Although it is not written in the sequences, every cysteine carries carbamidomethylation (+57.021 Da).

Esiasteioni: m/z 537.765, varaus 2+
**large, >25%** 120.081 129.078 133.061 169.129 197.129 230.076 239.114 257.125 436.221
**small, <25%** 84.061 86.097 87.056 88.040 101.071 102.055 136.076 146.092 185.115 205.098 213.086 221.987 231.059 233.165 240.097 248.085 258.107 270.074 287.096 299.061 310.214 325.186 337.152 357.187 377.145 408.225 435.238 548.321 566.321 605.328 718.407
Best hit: QQPVIFGGDN [90%]
Modified residues: none
Molecular formula: C47H71N13O16
Calculated mass: 1073.5142 Da
Explained intensity: 66%
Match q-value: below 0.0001
Taxon: Streptococcus pneumoniae
Neutral mass: 1073.515 Da
Marked peaks: [(86.10, "imm(L/I)"), (87.06, "imm(N)"), (88.04, "imm(D)"), (101.07, "a1"), (120.08, "imm(F)"), (133.06, "y1"), (197.13, "int(PV)"), (205.10, "int(FG)"), (230.08, "y2-H2O"), (231.06, "y2-NH3"), (239.11, "b2-H2O"), (240.10, "b2-NH3"), (248.09, "y2"), (257.13, "b2"), (287.10, "y3-H2O"), (310.21, "int(PVI)"), (325.19, "int(QPV)"), (337.15, "b3-NH3"), (377.15, "int(FGGD)"), (435.24, "b4-H2O"), (436.22, "b4-NH3"), (548.32, "b5-H2O"), (566.32, "b5")]

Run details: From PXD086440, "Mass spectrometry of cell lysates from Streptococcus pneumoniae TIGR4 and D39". Species in the dataset: Streptococcus pneumoniae TIGR4 and Streptococcus pneumoniae D39. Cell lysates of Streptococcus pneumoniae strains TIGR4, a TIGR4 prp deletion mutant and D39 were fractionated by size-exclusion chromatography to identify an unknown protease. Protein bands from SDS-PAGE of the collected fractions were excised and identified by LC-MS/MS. Digestion was done with trypsin. Mass spectrometer used: Q Exactive HF.